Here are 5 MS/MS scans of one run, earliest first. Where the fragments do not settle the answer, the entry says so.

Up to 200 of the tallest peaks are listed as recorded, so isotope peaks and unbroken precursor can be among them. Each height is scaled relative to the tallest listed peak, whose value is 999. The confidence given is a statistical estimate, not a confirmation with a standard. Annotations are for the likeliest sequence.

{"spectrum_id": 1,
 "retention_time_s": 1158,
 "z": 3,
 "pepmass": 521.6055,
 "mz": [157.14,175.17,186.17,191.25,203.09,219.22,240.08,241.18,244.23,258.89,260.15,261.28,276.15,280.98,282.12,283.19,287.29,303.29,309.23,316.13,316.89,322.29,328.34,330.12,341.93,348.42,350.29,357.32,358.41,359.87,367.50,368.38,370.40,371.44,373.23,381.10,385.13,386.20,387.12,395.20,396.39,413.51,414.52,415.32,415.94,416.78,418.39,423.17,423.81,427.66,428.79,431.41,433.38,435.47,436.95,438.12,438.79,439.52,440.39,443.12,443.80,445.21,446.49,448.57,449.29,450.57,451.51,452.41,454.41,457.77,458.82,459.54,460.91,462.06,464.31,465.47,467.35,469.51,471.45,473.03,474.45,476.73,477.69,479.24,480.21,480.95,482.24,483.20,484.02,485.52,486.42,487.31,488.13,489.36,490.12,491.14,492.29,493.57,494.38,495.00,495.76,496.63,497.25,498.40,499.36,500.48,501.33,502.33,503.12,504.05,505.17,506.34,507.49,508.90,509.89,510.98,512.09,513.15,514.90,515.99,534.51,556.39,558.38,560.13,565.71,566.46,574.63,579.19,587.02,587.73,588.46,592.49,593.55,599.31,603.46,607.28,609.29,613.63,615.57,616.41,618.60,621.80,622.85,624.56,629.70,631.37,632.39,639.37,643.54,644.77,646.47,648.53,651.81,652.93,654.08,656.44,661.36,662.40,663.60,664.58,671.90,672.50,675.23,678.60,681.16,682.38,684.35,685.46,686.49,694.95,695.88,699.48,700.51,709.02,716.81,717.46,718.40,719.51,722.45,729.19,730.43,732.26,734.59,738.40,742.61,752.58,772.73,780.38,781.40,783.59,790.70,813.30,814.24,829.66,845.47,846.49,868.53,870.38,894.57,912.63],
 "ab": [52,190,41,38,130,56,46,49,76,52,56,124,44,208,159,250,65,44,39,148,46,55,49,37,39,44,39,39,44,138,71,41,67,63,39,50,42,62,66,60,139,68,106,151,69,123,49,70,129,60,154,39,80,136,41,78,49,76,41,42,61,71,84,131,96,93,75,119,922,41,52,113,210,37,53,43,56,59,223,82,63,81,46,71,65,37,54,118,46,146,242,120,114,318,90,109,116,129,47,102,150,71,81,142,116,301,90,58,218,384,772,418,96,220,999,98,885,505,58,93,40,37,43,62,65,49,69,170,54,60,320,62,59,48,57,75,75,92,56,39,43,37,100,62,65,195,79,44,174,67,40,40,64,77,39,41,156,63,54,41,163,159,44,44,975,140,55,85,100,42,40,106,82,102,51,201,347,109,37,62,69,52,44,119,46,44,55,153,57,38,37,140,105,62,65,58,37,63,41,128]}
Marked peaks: 175.17 a2; 203.09 b2; 454.41 y12+++; 498.40 y4-H2O; 588.46 y10++ or b6; 631.37 y5; 632.39 y5 iso1; 681.16 y12++; 709.02 b13++; 717.46 b7; 718.40 y6; 719.51 y6 iso1; 738.40 y13++; 845.47 b8
Sequences that fit: {"SDGKISEQSDAK(cam)LK": 0.65}

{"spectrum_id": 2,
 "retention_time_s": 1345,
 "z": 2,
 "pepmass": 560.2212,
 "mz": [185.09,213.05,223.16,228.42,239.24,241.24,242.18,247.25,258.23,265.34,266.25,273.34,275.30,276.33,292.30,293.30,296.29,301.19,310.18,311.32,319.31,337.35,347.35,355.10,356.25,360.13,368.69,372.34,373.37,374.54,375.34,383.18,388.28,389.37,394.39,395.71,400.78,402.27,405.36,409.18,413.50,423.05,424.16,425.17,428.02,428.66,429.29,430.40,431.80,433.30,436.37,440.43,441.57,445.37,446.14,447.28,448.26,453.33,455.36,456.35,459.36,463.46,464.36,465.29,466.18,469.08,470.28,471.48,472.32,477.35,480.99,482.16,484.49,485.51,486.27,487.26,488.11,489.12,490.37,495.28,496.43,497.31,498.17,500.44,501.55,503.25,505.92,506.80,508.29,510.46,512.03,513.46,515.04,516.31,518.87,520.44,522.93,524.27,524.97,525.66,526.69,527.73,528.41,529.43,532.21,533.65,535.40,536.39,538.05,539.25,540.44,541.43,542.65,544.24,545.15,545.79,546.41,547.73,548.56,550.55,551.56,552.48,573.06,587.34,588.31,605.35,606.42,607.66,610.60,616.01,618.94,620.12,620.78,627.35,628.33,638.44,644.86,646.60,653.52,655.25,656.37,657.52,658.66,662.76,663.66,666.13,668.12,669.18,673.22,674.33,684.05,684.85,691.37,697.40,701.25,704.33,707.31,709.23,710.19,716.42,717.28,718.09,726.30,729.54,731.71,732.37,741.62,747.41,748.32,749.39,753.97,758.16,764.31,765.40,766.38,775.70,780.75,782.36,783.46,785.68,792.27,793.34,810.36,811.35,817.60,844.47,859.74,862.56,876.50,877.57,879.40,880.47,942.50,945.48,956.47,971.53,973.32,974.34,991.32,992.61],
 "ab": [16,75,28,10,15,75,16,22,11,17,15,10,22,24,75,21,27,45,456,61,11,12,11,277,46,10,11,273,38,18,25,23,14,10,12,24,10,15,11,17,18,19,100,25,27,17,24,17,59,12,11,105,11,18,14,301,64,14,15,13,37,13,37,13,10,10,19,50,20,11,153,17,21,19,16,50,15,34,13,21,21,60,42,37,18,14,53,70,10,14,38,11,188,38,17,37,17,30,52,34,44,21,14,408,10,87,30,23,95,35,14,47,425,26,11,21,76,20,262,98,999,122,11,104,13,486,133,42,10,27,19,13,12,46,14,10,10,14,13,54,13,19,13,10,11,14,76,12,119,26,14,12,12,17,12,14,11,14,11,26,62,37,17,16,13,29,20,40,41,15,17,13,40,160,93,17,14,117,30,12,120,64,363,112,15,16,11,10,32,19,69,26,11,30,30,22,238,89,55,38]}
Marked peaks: 213.05 a2; 223.16 b2-H2O; 310.18 y2; 355.10 b3; 356.25 b3 iso1; 429.29 y3-H2O; 440.43 y7++; 447.28 y3; 448.26 y3 iso1; 515.04 b4; 551.56 precursor-H2O++; 587.34 y5-H2O; 588.31 y5-H2O iso1; 605.35 y5; 606.42 y5 iso1; 655.25 b6-H2O; 656.37 b6-H2O iso1; 673.22 b6; 674.33 b6 iso1; 747.41 y6-H2O; 748.32 y6-NH3; 749.39 y6-NH3 iso1; 765.40 y6; 766.38 y6 iso1; 792.27 b7-H2O; 810.36 b7; 811.35 b7 iso1; 879.40 y7; 880.47 y7 iso1; 973.32 b8; 974.34 b8 iso1
Sequences that fit: {"C(pyrocam)PNC(cam)GTHYK": 0.90}
PTMs: cyclised carbamidomethylation on C1 and carbamidomethylation on C4 | Theoretical neutral mass: 1118.4274 Da | Precursor error: +0.4 ppm | Backbone bonds with an ion: 6 of 8

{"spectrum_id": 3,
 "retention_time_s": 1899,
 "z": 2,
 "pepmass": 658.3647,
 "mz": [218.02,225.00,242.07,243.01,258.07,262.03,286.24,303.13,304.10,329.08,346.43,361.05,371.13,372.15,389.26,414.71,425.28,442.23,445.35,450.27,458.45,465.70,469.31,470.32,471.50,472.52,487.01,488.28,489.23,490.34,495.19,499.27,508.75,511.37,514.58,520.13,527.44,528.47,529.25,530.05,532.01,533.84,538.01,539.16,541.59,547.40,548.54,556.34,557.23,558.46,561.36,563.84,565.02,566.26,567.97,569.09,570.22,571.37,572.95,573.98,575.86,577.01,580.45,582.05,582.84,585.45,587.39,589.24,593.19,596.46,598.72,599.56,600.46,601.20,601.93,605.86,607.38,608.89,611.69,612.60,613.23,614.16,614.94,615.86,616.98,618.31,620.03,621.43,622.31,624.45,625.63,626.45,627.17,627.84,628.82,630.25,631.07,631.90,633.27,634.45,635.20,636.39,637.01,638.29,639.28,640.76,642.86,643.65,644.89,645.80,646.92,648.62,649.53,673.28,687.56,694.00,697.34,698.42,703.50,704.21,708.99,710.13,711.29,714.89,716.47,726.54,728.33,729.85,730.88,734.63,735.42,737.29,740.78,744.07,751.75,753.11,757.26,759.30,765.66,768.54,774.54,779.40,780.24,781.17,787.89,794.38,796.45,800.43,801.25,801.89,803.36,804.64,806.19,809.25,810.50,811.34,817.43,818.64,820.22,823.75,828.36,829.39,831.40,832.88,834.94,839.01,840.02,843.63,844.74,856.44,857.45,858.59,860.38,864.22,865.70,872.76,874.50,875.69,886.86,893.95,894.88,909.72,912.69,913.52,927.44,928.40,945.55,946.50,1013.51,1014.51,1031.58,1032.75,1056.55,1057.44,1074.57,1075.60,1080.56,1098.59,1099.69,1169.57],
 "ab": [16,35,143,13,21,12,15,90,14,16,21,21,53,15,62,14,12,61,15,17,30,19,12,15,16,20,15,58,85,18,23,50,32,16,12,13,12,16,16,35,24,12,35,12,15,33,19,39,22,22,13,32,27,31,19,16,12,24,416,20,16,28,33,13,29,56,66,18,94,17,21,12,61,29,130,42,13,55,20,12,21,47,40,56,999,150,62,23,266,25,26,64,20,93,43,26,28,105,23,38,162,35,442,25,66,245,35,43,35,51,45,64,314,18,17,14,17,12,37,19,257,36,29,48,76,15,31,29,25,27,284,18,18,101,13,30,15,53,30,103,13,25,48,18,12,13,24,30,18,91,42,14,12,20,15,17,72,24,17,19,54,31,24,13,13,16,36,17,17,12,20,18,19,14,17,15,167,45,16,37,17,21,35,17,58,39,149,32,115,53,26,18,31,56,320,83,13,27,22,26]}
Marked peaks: 242.07 b2; 389.26 y3; 442.23 b4; 488.28 y4; 499.27 b5; 587.39 y5; 601.93 y11++; 649.53 precursor-H2O++; 716.47 y6; 817.43 y7; 828.36 b8; 829.39 b8 iso1; 874.50 y8; 875.69 y8 iso1; 945.55 y9; 946.50 y9 iso1; 1056.55 y10-H2O; 1074.57 y10; 1075.60 y10 iso1; 1098.59 b10; 1099.69 b10 iso1; 1169.57 b11
Sequences that fit: {"IQEAGTEVVK(carb)AK": 0.90}
PTMs: carbamylation on K10 | Theoretical neutral mass: 1314.7143 Da | Precursor error: +0.4 ppm | Backbone bonds with an ion: 11 of 11 | Protein match: Malate dehydrogenase, mitochondrial (Mdh2, P08249)

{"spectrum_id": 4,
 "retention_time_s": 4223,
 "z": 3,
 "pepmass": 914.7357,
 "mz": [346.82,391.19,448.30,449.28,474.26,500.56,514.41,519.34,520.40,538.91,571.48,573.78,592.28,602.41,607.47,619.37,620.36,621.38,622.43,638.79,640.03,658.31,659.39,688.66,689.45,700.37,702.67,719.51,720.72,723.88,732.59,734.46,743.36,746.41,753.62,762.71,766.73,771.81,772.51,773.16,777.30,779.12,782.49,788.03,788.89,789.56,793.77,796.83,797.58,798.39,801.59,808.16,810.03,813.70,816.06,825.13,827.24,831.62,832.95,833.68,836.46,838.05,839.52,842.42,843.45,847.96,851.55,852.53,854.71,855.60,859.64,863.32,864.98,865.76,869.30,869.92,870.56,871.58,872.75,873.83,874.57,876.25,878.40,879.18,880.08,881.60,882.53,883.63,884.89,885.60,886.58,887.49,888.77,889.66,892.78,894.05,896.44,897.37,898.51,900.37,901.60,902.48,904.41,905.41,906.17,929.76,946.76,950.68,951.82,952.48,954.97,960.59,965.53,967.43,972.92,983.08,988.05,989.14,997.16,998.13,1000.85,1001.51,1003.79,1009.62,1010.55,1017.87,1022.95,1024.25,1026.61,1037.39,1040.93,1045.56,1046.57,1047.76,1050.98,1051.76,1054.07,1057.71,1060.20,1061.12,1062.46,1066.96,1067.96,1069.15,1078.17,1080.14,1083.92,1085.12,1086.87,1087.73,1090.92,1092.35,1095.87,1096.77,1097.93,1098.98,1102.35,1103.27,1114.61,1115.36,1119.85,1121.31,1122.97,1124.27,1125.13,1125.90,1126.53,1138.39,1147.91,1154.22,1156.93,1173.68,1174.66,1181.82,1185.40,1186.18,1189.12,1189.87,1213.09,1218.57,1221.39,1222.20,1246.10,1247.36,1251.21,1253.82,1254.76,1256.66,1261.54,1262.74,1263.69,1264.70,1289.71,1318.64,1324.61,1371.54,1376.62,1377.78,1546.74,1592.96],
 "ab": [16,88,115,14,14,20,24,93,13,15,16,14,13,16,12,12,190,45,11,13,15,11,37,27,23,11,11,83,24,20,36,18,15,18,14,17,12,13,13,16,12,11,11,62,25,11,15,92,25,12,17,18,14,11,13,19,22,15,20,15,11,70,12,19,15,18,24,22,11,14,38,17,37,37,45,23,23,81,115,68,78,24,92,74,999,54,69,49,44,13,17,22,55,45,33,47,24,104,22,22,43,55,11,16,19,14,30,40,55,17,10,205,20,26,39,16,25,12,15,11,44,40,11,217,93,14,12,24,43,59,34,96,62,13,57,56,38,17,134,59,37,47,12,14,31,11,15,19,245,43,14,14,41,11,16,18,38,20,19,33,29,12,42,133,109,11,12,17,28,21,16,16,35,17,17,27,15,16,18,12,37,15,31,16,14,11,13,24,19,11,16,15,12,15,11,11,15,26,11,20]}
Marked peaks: 391.19 y3; 448.30 y4; 519.34 y5; 520.40 y5 iso1; 620.36 y6; 621.38 y6 iso1; 659.39 b5-NH3; 719.51 y7; 796.83 y14++; 882.53 y8; 883.63 y8 iso1; 897.37 y16++; 1009.62 a8; 1045.56 y9; 1046.57 y9 iso1; 1174.66 y10
Sequences that fit: {"(cam)-IMFINNC(cam)SLTDDSEYYVTAGDEK": 0.55, "IM(cam)FINNC(cam)SLTDDSEYYVTAGDEK": 0.05}

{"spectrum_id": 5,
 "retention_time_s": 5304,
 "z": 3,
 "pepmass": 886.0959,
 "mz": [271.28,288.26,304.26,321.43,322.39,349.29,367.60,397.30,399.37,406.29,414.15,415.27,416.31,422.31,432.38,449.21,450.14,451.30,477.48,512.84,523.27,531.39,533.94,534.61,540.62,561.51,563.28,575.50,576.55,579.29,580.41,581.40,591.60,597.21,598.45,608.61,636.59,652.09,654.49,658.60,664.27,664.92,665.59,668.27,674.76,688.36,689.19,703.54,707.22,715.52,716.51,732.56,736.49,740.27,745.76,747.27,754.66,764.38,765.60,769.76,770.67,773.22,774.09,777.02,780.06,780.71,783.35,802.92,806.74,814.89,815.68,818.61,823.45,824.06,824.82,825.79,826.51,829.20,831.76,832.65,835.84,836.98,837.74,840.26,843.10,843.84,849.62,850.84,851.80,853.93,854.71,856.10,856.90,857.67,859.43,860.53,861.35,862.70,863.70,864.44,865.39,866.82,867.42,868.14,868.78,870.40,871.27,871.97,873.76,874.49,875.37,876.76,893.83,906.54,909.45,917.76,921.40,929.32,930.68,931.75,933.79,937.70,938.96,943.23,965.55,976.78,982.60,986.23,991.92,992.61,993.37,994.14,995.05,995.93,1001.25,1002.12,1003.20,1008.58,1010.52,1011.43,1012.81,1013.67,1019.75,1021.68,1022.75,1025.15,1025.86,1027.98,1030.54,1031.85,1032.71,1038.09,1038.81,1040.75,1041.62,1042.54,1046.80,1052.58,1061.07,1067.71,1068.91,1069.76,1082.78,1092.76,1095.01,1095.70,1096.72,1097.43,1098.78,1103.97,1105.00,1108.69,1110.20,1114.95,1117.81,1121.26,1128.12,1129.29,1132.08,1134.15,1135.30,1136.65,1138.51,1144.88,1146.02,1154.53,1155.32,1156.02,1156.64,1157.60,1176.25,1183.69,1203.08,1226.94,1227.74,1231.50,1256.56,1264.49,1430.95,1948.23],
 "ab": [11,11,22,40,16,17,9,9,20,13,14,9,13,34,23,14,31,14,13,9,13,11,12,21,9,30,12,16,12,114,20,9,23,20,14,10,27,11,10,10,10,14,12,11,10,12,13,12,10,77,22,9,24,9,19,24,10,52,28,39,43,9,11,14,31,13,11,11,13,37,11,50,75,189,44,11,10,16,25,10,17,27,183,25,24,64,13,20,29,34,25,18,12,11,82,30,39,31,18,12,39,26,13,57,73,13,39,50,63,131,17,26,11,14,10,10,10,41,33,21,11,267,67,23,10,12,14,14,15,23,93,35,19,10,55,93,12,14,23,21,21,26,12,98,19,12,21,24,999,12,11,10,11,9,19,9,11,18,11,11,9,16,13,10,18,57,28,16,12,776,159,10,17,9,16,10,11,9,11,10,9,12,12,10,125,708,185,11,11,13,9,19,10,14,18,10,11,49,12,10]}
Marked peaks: 450.14 b5; 579.29 b6-H2O; 580.41 b6-H2O iso1; 824.06 y15++; 837.74 y23-H2O+++ or y23-NH3+++; 937.70 y17++; 993.37 b10-NH3 or y18-H2O++; 1002.12 y18++; 1010.52 b10; 1021.68 y19-H2O++; 1030.54 y19++; 1103.97 y20++; 1146.02 y21-NH3++ or y21-H2O++; 1154.53 y21++
Sequences that fit: {"GAGYTFGQDISETFNHAN(deam)GLTLVSR": 0.65, "GAGYTFGQDISETFN(deam)HANGLTLVSR": 0.15, "GAGYTFGQ(deam)DISETFNHANGLTLVSR": 0.10}

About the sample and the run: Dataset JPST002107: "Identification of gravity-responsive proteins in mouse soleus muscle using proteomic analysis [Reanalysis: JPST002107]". Sample: Mus musculus. Recorded for this sample: strain: C57BL/6J; material: soleus muscle; treatment: hypergravity. The digesting enzyme was trypsin. The measurements were made on LTQ Orbitrap Elite. Fragment m/z values are accurate only to about 0.5.